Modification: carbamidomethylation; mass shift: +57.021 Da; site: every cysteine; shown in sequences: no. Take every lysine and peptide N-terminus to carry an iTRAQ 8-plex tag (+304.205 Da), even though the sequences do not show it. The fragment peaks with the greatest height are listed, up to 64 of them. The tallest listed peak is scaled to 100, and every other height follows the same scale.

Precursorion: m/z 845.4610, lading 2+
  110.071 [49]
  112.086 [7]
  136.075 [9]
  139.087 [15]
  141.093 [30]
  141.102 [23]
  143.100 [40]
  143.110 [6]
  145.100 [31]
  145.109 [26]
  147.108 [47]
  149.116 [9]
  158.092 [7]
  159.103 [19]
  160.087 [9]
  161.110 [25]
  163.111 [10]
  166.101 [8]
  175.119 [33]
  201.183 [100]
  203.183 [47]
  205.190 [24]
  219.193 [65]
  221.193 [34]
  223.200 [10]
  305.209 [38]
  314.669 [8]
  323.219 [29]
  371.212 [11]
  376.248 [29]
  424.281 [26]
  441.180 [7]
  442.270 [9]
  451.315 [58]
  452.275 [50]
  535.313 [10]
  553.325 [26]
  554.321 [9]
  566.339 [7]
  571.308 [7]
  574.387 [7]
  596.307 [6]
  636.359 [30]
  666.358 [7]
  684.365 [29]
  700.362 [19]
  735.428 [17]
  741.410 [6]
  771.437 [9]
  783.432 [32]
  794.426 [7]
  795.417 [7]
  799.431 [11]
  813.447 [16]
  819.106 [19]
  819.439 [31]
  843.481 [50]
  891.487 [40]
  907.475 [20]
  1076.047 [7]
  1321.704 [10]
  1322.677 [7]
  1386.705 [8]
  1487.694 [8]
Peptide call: FTM(+15.99)VPPMDK
Certainty: low
Other candidates: FTMVPPM(+15.99)DK [very low]
Precursor neutral mass: 1688.907 Da
Identified fragments (top candidate): intact tag 305.209, a(1) 424.281, y(1) 451.315, b(1) 452.275, b(2)-H2O 535.313, b(2) 553.325, y(2) 566.339, b(3)-CH4SO 636.359, b(3) 700.362, b(4)-CH4SO 735.428, a(4) 771.437, y(4) 794.426, b(4) 799.431, y(5) 891.487

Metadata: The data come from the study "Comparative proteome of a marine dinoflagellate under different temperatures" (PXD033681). In terms of species, the sample is from Prorocentrum donghaiense. Sample conditions: material: cells; medium: K medium in filtered seawater (30 psu); itraq mix: 19, 22, 25 and 28 °C, two biological replicates each. Digestion protease: trypsin. Note that the data were acquired on Q Exactive with HCD fragmentation.